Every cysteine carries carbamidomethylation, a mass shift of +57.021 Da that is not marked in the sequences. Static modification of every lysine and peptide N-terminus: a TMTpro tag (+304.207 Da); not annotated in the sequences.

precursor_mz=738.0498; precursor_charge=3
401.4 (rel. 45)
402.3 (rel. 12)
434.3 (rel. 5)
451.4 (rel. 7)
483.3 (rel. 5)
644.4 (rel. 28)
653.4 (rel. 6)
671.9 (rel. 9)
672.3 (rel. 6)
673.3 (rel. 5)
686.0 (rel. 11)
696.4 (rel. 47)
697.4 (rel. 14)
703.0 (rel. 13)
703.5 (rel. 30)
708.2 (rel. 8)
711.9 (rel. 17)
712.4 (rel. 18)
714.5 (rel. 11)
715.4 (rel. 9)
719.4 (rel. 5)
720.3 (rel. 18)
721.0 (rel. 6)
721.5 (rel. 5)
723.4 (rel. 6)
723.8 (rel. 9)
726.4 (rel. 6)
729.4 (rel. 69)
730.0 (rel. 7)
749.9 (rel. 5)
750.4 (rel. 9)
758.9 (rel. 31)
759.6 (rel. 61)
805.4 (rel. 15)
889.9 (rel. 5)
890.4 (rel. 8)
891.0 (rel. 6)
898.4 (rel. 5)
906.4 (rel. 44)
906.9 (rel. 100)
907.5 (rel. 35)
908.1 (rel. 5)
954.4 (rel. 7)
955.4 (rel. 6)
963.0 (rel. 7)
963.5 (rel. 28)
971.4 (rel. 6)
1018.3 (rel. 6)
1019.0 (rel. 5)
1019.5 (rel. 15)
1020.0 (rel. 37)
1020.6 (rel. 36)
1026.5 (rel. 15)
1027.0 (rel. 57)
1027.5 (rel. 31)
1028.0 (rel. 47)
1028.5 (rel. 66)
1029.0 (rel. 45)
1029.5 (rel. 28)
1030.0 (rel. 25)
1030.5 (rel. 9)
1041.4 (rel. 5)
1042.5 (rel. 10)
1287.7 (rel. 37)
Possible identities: {"EFDACSVQTRPTDLLR": "very high, 99%"}
Theoretical neutral mass: 2211.1279 Da | Explained intensity: 26% | Backbone bonds with an ion: 9 of 15 | From protein: Uncharacterized protein (KY5_1008, A0A291Q3F3) | Position in protein: 207-222 | Taxon: Streptomyces formicae | Measured neutral mass: 2211.128 Da | Order not shown by the fragments: F2-D3, C5-Q8, P11-D13
Labelled peaks: 401.4: y3, 714.5: y6, 971.4: y8, 723.8: y12^2, 758.9: y13^2, 890.4: y15^2, 434.3: b1, 696.4: b3, 671.9: b9^2, 906.9: b13^2, 963.0: b14^2, 1020.0: b15^2, 402.3: y3 isotope, 697.4: b3 isotope

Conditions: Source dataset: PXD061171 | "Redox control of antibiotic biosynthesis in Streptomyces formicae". Organism of origin: Streptomyces formicae. The digesting enzyme was trypsin. Note that the data were acquired on Orbitrap Eclipse with CID fragmentation. Fragment tolerance: 0.5 m/z.